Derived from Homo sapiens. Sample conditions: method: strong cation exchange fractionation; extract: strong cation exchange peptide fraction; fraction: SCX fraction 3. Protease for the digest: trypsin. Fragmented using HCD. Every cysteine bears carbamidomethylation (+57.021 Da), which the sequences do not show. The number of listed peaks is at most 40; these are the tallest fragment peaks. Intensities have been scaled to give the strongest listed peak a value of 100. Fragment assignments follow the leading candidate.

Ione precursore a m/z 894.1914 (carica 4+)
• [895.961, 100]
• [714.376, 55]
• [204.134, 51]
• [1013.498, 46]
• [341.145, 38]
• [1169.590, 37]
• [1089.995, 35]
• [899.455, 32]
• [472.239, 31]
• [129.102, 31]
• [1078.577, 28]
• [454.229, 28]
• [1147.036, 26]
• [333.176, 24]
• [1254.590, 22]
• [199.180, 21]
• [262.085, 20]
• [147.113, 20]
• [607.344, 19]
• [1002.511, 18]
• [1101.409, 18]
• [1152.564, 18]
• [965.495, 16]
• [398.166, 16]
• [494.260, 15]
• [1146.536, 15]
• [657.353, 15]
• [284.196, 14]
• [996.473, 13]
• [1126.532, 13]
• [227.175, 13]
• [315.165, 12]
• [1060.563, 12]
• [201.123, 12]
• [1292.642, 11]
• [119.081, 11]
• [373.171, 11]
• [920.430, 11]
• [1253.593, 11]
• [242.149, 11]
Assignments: 129.102 [y1-H2O], 147.113 [y1], 199.180 [int(II-CO)], 204.134 [y2], 227.175 [int(II)], 284.196 [int(IIG)], 315.165 [y3-H2O], 333.176 [y3], 341.145 [int(DAGP)], 373.171 [b3], 454.229 [b4-H2O], 472.239 [b4], 494.260 [int(PGPLE)], 607.344 [int(PGPLEI)], 657.353 [y6], 714.376 [y7], 899.455 [y9], 965.495 [b9], 996.473 [y10-NH3], 1013.498 [y10], 1060.563 [b10-H2O], 1078.577 [b10], 1089.995 [b22 2+], 1146.536 [b23 2+], 1147.036 [b23 2+ isotope], 1152.564 [y12-NH3], 1169.590 [y12]
Proposed peptide: EDKVPGPLEIPSGM[+15.9949]EDAGPGADIIGVNGQGPNLEGK [probable, 90%]
Modifications: oxidation on M14; Matched intensity: 71%; Protein: Nestin (NES, P48681); Position in protein: 1510-1545; Organism: Homo sapiens; Observed mass: 3572.736 Da; Residues the ladder does not order: E1-K3, P5-E9, P11-D22, G25-V26, G28-Q29, P31-L33